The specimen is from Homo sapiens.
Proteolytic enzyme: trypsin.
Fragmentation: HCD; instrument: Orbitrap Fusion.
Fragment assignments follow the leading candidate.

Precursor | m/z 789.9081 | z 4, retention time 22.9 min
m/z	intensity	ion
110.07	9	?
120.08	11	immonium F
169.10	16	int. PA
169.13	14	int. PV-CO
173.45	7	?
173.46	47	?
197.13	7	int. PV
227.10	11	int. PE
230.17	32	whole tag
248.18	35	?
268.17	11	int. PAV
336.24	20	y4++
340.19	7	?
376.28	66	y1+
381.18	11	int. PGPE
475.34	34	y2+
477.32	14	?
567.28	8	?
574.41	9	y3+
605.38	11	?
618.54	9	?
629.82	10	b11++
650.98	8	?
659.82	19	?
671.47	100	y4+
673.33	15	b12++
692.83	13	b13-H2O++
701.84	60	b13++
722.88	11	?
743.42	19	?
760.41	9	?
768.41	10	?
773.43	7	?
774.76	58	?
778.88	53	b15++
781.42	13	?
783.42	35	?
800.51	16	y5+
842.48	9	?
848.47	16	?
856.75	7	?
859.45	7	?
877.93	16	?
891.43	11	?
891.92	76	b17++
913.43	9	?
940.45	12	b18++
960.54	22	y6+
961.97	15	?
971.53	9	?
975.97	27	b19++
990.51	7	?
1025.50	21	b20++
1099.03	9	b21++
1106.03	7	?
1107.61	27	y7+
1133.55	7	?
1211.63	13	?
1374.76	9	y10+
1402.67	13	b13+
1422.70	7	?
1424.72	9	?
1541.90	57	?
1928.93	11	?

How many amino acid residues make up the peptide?
Residue count: 27.

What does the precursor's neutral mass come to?
That works out to 3155.603 Da: (m/z − 1.00728) × 4.

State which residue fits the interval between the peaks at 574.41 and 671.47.
The observed gap, 97.06, agrees with the residue mass of proline (P), 97.05.

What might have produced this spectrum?
(tmt)-SRPNASGGAAC(cam)SGPGPEPAVFC(cam)EPVVK(tmt) [99%]